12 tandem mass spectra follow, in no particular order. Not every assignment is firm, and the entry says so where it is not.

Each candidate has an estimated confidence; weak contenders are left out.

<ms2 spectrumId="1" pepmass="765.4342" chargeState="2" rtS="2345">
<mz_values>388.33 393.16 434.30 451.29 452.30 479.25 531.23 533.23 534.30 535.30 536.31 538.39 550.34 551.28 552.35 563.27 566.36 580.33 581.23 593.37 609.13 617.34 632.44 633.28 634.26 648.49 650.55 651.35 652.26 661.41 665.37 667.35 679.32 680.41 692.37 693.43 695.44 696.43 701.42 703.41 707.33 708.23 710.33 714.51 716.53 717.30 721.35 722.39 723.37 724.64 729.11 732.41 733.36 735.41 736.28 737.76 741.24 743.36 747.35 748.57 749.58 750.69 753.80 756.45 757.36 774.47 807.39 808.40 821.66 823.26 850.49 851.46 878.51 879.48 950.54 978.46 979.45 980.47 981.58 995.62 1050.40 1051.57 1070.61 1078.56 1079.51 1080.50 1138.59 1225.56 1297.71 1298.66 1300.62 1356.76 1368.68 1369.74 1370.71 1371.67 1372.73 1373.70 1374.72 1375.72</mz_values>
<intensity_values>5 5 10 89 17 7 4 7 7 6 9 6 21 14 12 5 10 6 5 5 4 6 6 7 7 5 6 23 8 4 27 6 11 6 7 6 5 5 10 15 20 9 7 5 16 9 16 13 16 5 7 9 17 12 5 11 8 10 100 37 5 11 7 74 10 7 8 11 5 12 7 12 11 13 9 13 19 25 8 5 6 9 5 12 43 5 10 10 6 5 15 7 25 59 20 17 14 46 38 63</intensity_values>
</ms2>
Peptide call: (tmtpro)-SSTAAQ(deam)EVK(tmtpro)
Probability: 0.98
Other contenders: none found
Ion assignments: 434.30 y1-NH3+, 451.29 y1+ or a2+, 479.25 b2+, 550.34 y2+, 580.33 b3+, 633.28 b4-H2O+, 651.35 b4+, 652.26 b4+ isotope, 661.41 y3-H2O+, 679.32 y3+, 756.45 prec-H2O++, 808.40 y4+, 851.46 b6+, 879.48 y5+, 950.54 y6+, 980.47 b7+, 981.58 b7+ isotope, 1051.57 y7+, 1079.51 b8+, 1080.50 b8+ isotope, 1138.59 y8+

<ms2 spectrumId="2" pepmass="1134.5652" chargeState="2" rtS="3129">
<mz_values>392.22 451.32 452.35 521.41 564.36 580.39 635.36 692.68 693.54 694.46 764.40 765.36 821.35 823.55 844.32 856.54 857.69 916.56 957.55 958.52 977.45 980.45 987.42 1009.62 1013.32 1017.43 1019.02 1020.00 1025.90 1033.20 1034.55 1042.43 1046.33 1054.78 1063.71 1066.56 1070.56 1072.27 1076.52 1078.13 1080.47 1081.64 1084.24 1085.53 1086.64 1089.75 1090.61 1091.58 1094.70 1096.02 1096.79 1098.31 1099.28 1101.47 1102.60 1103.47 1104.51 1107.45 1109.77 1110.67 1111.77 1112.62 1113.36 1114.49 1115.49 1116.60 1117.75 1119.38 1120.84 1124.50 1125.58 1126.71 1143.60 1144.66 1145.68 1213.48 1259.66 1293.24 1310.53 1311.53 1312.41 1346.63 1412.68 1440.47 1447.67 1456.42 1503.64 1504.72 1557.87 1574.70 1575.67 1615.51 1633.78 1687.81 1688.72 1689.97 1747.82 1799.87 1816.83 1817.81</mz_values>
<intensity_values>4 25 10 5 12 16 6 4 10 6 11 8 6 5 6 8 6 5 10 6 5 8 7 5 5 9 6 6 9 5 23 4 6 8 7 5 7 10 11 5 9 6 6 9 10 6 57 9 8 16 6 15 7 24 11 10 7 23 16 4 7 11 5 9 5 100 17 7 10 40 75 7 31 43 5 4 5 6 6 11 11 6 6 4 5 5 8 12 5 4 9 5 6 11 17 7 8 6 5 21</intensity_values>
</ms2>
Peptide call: (tmtpro)-SENEGTSDGETYIEK(tmtpro) as its M+1 isotope
Probability: 0.99
Other contenders: none found
Ion assignments: 392.22 b1+, 451.32 y1+, 452.35 y1+ isotope, 521.41 b2+, 580.39 y2+, 635.36 b3+, 693.54 y3+, 764.40 b4+, 821.35 b5+, 856.54 y4+, 957.55 y5+, 958.52 y5+ isotope, 1009.62 b7+, 1086.64 y6+, 1107.45 b8-NH3+, 1124.50 b8+, 1143.60 y7+, 1310.53 b10+, 1503.64 y11+, 1574.70 b12+, 1687.81 b13+, 1799.87 b14-NH3+, 1816.83 b14+

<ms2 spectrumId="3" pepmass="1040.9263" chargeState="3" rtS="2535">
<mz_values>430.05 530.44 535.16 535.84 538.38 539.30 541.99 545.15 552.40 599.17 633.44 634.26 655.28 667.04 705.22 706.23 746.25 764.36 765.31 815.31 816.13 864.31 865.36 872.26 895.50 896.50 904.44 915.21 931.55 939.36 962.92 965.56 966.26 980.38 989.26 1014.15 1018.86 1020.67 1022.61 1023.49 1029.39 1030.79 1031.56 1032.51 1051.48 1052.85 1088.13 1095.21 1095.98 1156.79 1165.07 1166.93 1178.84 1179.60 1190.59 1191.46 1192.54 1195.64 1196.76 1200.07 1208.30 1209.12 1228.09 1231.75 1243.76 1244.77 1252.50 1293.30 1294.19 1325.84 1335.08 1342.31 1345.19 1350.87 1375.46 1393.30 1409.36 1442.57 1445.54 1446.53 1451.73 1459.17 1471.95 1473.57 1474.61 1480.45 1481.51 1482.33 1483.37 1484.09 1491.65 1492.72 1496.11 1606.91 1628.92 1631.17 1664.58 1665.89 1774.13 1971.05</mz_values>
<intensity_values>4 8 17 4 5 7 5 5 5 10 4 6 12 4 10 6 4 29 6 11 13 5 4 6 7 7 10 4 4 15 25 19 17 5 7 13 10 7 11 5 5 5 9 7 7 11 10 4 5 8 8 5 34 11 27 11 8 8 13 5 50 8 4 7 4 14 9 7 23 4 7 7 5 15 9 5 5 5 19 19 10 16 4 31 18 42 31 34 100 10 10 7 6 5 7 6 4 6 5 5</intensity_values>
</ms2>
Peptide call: (tmtpro)-DDVAPESGDTTVK(tmtpro)K(tmtpro)PESK(tmtpro) as its M+1 isotope
Probability: 0.99
Other contenders: none found
Ion assignments: 535.16 b2+, 538.38 y2+, 599.17 y5++, 634.26 b3+, 705.22 b4+, 706.23 b4+ isotope, 764.36 y4+, 765.31 y4+ isotope, 815.31 y6++, 915.21 y8++, 931.55 b6+, 962.92 b13++, 965.56 y9++, 1014.15 y10-H2O++, 1095.21 y12++, 1178.84 b14++, 1190.59 b9+, 1191.46 b9+ isotope, 1196.76 y5+, 1208.30 y14++, 1243.76 y15++, 1293.30 y16++, 1350.87 y17++, 1473.57 b12-H2O+, 1474.61 b12-H2O+ isotope, 1491.65 b12+, 1492.72 b12+ isotope, 1628.92 y6+

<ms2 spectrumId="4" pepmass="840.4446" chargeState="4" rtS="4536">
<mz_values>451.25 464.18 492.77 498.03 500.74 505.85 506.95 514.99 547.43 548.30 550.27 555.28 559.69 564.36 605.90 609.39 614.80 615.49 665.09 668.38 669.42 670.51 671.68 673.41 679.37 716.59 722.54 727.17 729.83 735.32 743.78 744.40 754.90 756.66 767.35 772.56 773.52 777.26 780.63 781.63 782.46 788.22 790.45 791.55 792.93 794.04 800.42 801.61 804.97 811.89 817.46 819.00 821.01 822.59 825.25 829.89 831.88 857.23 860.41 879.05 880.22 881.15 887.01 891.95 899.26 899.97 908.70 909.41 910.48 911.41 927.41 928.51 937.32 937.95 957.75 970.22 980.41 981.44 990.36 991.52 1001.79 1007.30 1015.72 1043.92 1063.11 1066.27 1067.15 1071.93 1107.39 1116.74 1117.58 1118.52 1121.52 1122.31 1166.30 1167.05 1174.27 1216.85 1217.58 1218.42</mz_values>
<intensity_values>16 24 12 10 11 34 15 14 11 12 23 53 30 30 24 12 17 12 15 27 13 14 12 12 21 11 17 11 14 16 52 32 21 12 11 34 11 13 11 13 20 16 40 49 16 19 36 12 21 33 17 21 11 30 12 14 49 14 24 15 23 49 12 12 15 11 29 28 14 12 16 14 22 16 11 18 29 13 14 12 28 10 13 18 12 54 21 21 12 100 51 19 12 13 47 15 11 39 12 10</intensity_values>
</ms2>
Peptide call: no reliable match

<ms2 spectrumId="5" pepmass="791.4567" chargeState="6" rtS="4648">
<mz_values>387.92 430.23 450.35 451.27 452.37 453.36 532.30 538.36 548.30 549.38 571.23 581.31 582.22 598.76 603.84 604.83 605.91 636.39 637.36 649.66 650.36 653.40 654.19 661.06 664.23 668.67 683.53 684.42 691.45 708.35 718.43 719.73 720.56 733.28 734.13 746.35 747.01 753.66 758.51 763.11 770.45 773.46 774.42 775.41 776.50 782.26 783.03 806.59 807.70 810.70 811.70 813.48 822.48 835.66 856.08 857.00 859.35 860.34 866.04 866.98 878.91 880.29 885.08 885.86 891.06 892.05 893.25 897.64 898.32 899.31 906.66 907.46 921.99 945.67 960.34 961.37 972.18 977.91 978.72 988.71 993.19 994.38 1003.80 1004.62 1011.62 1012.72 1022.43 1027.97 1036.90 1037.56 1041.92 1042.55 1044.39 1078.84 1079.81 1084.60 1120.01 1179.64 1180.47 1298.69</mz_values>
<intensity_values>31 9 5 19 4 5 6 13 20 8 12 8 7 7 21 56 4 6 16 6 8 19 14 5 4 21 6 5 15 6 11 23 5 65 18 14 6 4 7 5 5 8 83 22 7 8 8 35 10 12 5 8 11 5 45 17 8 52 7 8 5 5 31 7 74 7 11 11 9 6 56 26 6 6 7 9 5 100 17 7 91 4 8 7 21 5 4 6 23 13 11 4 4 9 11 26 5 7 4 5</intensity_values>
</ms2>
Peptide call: (tmtpro)-TLLPHDPTADVFVTPAEEK(tmtpro)PIEIQWVK(tmtpro)PEPK(tmtpro) as its M+2 isotope
Probability: 0.98
Other contenders: none found
Ion assignments: 387.92 y4++, 451.27 y1+, 452.37 y1+ isotope, 548.30 y2+, 549.38 y2+ isotope, 603.84 y5++, 653.40 y6++, 733.28 b11++, 774.42 y4+, 775.41 y4+ isotope, 806.59 b12++, 810.70 y8++, 856.08 b13++, 891.06 b19+++, 906.66 b14++, 977.91 y17+++, 1011.62 y18+++, 1179.64 b8+, 1180.47 b8+ isotope

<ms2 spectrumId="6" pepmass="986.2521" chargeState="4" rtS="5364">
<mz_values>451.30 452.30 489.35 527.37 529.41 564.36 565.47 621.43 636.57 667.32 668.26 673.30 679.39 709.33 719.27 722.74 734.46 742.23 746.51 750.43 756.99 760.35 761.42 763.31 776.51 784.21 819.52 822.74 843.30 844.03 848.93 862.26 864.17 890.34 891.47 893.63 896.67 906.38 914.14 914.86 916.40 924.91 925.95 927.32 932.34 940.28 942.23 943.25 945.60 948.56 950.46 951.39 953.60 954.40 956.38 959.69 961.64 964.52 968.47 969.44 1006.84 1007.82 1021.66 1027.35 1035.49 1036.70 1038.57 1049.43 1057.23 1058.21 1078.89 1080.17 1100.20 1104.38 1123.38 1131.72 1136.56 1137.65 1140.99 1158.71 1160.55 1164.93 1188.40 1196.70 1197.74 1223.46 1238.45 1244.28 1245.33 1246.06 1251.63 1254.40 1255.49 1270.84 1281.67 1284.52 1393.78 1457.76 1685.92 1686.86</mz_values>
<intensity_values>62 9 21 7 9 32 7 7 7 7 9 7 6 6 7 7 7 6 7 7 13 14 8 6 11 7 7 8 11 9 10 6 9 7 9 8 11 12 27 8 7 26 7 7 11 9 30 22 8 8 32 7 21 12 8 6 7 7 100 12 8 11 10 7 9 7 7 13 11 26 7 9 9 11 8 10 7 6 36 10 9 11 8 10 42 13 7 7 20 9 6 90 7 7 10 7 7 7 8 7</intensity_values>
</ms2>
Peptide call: (tmtpro)-ALPSSPPDALQDEAMTEGSMGVTLEASAEADLK(tmtpro) as its M+2 isotope
Probability: 0.90
Other contenders: none found
Ion assignments: 451.30 y1+, 452.30 y1+ isotope, 489.35 b2+, 564.36 y2+, 565.47 y2+ isotope, 673.30 b4+, 679.39 y3+, 750.43 y4+, 760.35 b5+, 761.42 b5+ isotope, 942.23 y16++, 950.46 y6+, 951.39 y6+ isotope, 1006.84 y17++, 1057.23 y18++, 1058.21 b18++, 1245.33 b22++

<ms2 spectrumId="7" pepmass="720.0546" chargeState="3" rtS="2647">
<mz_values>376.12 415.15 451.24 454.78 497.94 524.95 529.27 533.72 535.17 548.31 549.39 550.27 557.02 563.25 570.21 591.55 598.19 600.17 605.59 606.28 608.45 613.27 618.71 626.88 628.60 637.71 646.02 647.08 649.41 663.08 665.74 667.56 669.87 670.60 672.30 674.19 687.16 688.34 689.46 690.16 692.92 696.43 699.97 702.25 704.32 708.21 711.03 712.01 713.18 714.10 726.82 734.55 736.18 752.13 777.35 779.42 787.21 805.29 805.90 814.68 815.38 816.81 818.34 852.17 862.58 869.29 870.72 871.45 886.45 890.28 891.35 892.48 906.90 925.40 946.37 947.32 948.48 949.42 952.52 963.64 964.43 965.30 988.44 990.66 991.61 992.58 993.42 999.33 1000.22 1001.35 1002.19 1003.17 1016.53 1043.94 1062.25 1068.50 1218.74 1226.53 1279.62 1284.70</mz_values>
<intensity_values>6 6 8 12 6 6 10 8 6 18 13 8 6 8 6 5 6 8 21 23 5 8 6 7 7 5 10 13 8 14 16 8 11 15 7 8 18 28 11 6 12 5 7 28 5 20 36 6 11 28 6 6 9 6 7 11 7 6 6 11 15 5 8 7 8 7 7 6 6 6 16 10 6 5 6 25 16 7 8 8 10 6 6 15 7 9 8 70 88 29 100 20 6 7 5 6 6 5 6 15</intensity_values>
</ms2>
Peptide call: (tmtpro)-LK(tmtpro)GSTDEMSAPGAER as its M+1 isotope
Probability: 0.99
Other contenders: none found
Ion assignments: 529.27 y5+, 548.31 b5++, 600.17 y6+, 670.60 b7++, 687.16 y7+, 714.10 prec-H2O+++, 736.18 b8++, 779.42 b9++, 815.38 b10++, 818.34 y8+, 947.32 y9+, 948.48 y9+ isotope

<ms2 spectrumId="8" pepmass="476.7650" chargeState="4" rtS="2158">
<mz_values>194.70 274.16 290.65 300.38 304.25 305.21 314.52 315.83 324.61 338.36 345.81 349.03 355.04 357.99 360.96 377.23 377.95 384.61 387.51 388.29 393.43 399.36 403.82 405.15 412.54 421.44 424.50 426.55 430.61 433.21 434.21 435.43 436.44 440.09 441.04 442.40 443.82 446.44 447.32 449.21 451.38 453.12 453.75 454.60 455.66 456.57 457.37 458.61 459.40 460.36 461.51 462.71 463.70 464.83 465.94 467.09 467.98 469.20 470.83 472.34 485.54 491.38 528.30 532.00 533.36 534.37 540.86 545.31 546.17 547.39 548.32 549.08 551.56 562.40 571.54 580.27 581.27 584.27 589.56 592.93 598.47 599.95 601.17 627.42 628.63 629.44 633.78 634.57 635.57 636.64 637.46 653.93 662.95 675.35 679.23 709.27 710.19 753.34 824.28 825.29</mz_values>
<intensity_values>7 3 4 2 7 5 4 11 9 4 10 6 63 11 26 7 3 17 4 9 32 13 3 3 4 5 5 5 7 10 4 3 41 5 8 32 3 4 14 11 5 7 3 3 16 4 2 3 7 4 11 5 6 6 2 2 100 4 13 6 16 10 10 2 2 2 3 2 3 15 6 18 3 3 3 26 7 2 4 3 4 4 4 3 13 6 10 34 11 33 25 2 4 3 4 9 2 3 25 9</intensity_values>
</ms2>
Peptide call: K(tmtpro)NTK(tmtpro)DEFEER
Probability: 0.85
Other contenders: none found
Ion assignments: 304.25 y2+, 324.61 b3++, 355.04 y5++, 399.36 b5+++, 433.21 y3+, 434.21 y3+ isotope, 442.40 b6+++, 491.38 y9+++ or b7+++, 547.39 b2+, 548.32 b2+ isotope, 580.27 y4+, 581.27 y4+ isotope, 709.27 y5+, 710.19 y5+ isotope, 824.28 y6+, 825.29 y6+ isotope

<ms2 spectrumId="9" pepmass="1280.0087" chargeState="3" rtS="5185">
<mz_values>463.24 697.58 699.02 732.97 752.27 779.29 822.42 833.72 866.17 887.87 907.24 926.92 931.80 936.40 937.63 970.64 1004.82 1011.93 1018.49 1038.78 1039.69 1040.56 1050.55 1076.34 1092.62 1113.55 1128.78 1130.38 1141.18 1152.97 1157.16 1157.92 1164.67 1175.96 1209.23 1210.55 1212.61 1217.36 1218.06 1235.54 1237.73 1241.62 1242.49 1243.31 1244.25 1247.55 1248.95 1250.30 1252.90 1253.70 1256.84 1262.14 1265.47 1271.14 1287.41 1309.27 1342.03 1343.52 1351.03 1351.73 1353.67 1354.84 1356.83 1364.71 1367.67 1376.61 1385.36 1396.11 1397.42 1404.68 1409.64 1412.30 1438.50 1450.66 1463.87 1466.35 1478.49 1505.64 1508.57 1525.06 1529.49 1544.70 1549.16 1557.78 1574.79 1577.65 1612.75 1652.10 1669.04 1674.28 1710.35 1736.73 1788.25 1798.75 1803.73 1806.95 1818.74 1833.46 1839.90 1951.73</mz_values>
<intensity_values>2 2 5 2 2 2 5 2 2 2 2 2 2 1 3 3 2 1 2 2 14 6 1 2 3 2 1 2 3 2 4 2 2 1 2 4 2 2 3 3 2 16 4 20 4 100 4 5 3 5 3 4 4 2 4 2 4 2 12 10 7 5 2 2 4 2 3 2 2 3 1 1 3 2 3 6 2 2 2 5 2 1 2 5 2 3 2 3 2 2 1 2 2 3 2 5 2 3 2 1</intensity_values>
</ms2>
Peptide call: (tmtpro)-VLSPLRS(ph)PPLIGSESAYESFLSADDK(tmtpro)ASGR
Probability: 0.30
Other contenders: (tmtpro)-VLSPLRSPPLIGS(ph)ESAYESFLSADDK(tmtpro)ASGR (0.25); (tmtpro)-VLSPLRSPPLIGSES(ph)AYESFLSADDK(tmtpro)ASGR (0.20); (tmtpro)-VLS(ph)PLRSPPLIGSESAYESFLSADDK(tmtpro)ASGR (0.05)
Ion assignments for the first candidate: 822.42 y5+, 937.63 y6+, 970.64 b6+, 1039.69 b7-H3PO4+, 1040.56 b7-H3PO4+ isotope, 1209.23 b20-H3PO4++, 1210.55 y9+, 1247.55 prec-H3PO4+++, 1351.03 y23++, 1463.87 y25-H3PO4++, 1669.04 y29-H3PO4++

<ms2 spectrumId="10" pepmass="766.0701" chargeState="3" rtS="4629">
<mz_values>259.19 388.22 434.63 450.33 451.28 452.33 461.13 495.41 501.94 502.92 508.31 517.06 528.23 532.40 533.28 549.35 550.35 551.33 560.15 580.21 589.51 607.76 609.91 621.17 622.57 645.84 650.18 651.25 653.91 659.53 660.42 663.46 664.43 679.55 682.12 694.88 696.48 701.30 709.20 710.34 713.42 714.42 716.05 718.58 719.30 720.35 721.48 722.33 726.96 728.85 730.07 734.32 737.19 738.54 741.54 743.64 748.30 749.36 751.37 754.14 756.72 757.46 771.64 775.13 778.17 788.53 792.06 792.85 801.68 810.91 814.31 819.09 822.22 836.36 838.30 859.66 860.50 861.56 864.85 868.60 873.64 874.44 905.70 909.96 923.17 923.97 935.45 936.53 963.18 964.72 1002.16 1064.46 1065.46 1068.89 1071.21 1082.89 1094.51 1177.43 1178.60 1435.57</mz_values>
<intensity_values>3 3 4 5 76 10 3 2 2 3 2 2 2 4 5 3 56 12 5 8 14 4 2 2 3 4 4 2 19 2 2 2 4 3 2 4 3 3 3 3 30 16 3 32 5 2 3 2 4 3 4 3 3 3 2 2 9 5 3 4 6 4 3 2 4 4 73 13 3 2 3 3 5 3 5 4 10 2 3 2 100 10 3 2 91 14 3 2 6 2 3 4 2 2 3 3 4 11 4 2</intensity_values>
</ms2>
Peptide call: (tmtpro)-ESGEEVEIEEFYVK(tmtpro) as its M+1 isotope
Probability: 0.99
Other contenders: none found
Ion assignments: 451.28 y1+, 452.33 y1+ isotope, 550.35 y2+, 551.33 y2+ isotope, 580.21 b8-H2O++, 589.51 b8++, 653.91 b9++, 713.42 y3+, 714.42 y3+ isotope, 718.58 b10++, 792.06 b11++, 836.36 b5+, 860.50 y4+, 861.56 y4+ isotope, 873.64 b12++, 923.17 b13++, 935.45 b6+, 936.53 b6+ isotope, 1064.46 b7+, 1065.46 b7+ isotope, 1177.43 b8+, 1178.60 b8+ isotope, 1435.57 b10+

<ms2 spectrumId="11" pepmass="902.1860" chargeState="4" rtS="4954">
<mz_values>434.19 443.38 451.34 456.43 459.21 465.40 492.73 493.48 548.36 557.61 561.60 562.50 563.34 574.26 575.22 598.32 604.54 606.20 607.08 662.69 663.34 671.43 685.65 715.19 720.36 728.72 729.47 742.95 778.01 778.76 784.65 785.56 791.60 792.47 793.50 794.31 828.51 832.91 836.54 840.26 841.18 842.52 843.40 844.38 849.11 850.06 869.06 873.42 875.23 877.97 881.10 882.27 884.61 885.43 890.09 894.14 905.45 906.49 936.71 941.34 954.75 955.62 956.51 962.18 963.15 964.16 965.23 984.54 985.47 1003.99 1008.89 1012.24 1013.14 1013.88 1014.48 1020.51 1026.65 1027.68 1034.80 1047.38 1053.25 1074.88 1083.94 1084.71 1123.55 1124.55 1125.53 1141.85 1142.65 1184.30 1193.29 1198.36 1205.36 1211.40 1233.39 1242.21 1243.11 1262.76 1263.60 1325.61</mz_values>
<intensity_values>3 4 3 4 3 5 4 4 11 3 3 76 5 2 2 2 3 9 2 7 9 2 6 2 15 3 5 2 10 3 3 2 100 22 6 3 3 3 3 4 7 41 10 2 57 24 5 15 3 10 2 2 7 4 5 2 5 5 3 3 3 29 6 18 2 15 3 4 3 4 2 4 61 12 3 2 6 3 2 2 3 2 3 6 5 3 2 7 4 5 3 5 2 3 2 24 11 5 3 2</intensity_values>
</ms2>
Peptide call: (tmtpro)-VGHMS(ph)SVELDDELLDPDMDPPHPFPK(tmtpro)
Probability: 0.55
Other contenders: (tmtpro)-VGHMSS(ph)VELDDELLDPDMDPPHPFPK(tmtpro) (0.45)
Ion assignments for the first candidate: 451.34 y1+, 548.36 y2+, 562.50 y7++, 598.32 b3+, 606.20 b8++, 720.36 b10++, 729.47 b4+, 778.01 b11++, 791.60 y11++, 842.52 b12++ or y19+++, 849.11 y12++, 877.97 prec-H3PO4++++, 955.62 b14++, 962.18 y14++, 964.16 b15-H3PO4++, 984.54 b7-H3PO4+, 985.47 b7-H3PO4+ isotope, 1013.14 b15++, 1242.21 b19++

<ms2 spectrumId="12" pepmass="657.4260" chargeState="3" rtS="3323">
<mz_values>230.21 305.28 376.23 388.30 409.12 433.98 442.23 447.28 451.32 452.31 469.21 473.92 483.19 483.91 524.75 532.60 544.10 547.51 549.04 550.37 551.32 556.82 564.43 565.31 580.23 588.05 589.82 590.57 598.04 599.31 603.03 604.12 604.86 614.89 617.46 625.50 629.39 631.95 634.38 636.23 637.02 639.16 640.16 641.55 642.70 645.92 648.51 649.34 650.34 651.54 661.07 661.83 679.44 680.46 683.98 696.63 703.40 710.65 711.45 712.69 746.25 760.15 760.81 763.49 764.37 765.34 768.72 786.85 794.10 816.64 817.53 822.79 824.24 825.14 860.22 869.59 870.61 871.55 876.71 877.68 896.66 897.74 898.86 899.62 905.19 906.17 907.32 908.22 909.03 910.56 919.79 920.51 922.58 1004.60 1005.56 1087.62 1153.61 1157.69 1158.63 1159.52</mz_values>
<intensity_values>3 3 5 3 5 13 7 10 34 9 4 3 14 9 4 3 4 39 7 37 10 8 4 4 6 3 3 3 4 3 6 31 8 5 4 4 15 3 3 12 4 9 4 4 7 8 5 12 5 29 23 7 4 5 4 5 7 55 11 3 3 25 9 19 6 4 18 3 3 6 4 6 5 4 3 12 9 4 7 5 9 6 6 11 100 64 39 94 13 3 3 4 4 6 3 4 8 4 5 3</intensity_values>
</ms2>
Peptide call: (tmtpro)-EK(tmtpro)VQINVVK(tmtpro) as its M+1 isotope
Probability: 0.99
Other contenders: none found
Ion assignments: 433.98 b2++, 451.32 y1+, 452.31 y1+ isotope, 483.19 b3++, 547.51 b4++, 550.37 y2+, 551.32 y2+ isotope, 604.12 b5++, 649.34 y3+, 650.34 y3+ isotope, 661.07 b6++, 710.65 b7++, 760.15 b8++, 763.49 y4+, 764.37 y4+ isotope, 768.72 y8++, 1004.60 y6+, 1005.56 y6+ isotope

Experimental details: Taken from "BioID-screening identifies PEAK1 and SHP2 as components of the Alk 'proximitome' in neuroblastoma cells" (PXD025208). The sample derives from Homo sapiens. Streptavidin pull-down of biotinylated proteins, on-bead LysC/trypsin digestion, TMTpro 16-plex labelling, high-pH reversed-phase fractionation into 5 fractions; nanoLC C18 on Orbitrap Fusion Lumos, SPS-MS3 reporter quantitation. Recorded for this sample: strain: neuroblastoma cell line expressing inducible ALK-BirA*; material: cells; extract: streptavidin pull-down of biotinylated proteins. Digestion protease: trypsin. These are CID spectra acquired on Orbitrap Fusion Lumos. Fragment tolerance: 0.5 m/z.